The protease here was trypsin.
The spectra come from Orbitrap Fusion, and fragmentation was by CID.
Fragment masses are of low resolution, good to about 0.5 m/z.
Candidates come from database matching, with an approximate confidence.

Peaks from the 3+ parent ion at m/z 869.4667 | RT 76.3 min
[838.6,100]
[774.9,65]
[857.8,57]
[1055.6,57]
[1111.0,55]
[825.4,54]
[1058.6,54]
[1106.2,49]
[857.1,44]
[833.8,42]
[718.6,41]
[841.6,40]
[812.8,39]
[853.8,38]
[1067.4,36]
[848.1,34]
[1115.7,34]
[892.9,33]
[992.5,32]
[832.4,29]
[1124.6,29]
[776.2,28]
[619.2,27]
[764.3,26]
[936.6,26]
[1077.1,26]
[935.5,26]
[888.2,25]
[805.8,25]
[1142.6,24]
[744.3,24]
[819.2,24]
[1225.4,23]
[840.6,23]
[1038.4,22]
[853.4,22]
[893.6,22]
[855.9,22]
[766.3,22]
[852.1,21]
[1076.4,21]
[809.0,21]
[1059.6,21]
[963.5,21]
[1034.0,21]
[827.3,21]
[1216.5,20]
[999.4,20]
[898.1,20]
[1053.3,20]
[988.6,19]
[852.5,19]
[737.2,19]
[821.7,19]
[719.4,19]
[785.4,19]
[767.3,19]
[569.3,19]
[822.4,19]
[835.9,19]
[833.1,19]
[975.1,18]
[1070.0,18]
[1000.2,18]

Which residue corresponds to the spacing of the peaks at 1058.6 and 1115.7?
The gap equals 57.1 and corresponds to glycine (G), which has a residue mass of 57.0.

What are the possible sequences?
{"[TMT6plex]-LIYVNPEGPDHSGEPLSAAAAIR": "secure, 99%"}

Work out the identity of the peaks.
- 718.6: b4
- 719.4: b4 isotope
- 774.9: y16(2+)
- 832.4: b5
- 852.5: y9-NH3
- 888.2: y18(2+)
- 1055.6: y11
- 1058.6: b7
- 1059.6: b7 isotope
- 1076.4: y21(2+)
- 1115.7: b8
- 1142.6: y12

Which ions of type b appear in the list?
b4, b5, b7 and b8.

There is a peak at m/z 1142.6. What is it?
The peak at m/z 1142.6 is y12: the last 12 residues (SGEPLSAAAAIR), charge 1+.

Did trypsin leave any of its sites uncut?
None were missed.